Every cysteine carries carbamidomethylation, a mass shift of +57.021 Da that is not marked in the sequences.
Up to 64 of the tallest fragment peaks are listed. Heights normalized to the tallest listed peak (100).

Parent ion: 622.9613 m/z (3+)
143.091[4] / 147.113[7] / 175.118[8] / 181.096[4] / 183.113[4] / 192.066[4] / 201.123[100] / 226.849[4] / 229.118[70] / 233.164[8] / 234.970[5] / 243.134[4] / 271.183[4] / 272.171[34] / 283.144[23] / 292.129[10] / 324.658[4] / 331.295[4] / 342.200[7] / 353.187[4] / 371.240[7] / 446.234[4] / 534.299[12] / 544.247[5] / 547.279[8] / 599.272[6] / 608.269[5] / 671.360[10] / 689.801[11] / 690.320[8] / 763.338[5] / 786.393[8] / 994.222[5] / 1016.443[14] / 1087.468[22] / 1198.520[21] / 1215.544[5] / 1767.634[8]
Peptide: DLLFYQADDDHYVPR [99%]
PTMs: none; Intensity explained: 76%; Bond coverage: 12 of 14; Protein match: Tubulin gamma chain (tbg-1, P34475); Residues: 50-64; Protein's organism: Caenorhabditis elegans; Measured neutral mass: 1865.862 Da
Peak annotations:
* 175.118 = y1
* 201.123 = a2
* 229.118 = b2
* 272.171 = y2
* 292.129 = int(YQ)
* 342.200 = b3
* 371.240 = y3
* 534.299 = y4
* 544.247 = y9++
* 599.272 = y10-H2O++
* 608.269 = y10++
* 671.360 = y5
* 689.801 = y11++
* 763.338 = y12++
* 786.393 = y6
* 1016.443 = y8
* 1087.468 = y9
* 1198.520 = y10-NH3
* 1215.544 = y10

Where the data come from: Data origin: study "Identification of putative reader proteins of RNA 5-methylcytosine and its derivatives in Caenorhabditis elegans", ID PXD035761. The analysed material came from Caenorhabditis elegans. Protein cleavage by trypsin. Note that the instrument was Q Exactive. Multiply charged fragments may be listed at their singly charged m/z, since the data were charge-deconvoluted.